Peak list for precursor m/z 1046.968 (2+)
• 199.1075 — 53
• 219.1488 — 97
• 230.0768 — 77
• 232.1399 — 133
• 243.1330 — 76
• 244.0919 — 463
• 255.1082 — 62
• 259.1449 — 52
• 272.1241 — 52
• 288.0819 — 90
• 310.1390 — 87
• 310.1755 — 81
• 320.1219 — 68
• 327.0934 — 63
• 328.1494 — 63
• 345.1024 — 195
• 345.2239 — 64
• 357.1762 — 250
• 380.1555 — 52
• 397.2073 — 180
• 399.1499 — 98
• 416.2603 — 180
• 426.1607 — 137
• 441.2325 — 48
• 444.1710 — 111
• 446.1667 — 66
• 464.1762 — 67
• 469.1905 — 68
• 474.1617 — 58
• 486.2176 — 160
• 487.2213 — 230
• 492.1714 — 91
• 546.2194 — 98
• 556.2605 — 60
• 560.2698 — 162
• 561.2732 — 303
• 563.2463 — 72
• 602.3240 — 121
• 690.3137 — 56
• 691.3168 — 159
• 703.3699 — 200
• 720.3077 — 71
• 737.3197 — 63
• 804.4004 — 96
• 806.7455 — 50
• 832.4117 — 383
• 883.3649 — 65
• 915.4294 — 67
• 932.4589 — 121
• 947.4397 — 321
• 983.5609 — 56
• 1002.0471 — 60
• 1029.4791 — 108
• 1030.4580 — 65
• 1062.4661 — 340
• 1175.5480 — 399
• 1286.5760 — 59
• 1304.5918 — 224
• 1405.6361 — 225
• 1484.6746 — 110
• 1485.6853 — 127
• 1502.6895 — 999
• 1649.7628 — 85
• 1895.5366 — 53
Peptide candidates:
1. VGN[Deamidated]GDFPTELDDETGEALGR, probability 95%
Mods: deamidation on N3
Monoisotopic mass: 2091.9233 Da
Intensity explained: 57%
Cleavages seen: 14 of 19
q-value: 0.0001
Species: Chlorobaculum tepidum
Residues whose order the peaks leave open: V1-N3, G4-D5, G15-E16, G19-R20
Interpreted peaks:
199.1075,int PT
230.0768,int GN[Deamidated]G
232.1399,y2
243.1330,int EL
272.1241,b3
288.0819,int N[Deamidated]GD
310.1390,int PTE-18
320.1219,int GDF
328.1494,int PTE
345.1024,int GN[Deamidated]GD
345.2239,y3
416.2603,y4
426.1607,b5-18
441.2325,int PTEL
444.1710,b5
556.2605,int PTELD
602.3240,y6
703.3699,y7
832.4117,y8
947.4397,y9
1062.4661,y10
1175.5480,y11
1286.5760,y12-18
1304.5918,y12
1405.6361,y13
1484.6746,y14-18
1485.6853,y14-18+i
1502.6895,y14
1649.7628,y15

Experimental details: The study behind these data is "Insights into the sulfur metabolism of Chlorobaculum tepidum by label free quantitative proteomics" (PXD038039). This one is from Chlorobaculum tepidum TLS. Conditions of this sample: material: whole cell lysate; time: 20 hours post incubation. The peptides result from digestion with trypsin. Fragmentation by HCD.